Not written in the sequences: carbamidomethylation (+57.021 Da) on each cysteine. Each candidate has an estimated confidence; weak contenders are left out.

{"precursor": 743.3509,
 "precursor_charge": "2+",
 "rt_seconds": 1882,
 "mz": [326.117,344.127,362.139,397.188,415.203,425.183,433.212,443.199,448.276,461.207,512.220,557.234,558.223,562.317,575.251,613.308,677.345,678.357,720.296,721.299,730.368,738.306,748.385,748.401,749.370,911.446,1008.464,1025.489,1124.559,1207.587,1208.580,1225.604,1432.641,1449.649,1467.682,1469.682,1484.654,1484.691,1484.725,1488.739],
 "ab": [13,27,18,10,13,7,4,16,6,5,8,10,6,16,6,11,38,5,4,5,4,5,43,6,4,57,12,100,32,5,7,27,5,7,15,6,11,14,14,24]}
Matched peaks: 1025.489: y9, 911.446: y8, 748.385: y7, 677.345: y6, 1124.559: y10, 344.127: b3-H2O, 1225.604: y11, 362.139: b3, 562.317: y5, 443.199: b4-H2O, 1008.464: y9-NH3, 613.308: y11++, 557.234: b5-H2O, 1208.580: y11-NH3, 575.251: b5, 448.276: y4, 558.223: b5-NH3, 738.306: b6, 461.207: b4, 1207.587: y11-H2O, 433.212: a4, 720.296: b6-H2O, 730.368: y7-H2O
Best match: EMTVNYADNTSLK, 0.99
PTMs: none; Molecular formula: C62H100N16O24S; Theoretical neutral mass: 1484.6817 Da; Error: +3.7 ppm; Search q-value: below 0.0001; Protein match: Lipocalin-like domain-containing protein (D1632_09260, A0A3M7LE70); Protein positions: 104-116; Observed mass: 1484.687 Da

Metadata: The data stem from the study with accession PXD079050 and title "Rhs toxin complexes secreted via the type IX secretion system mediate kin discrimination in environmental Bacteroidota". The sample was taken from Chryseobacterium nematophagum. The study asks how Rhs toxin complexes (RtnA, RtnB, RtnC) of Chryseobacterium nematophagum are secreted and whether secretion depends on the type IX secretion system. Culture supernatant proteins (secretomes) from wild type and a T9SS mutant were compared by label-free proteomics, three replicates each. Experimental condition: material: culture supernatant (secreted proteins); time: overnight culture; extract: TCA precipitation. Digestion was done with trypsin. The instrument in this experiment was timsTOF HT.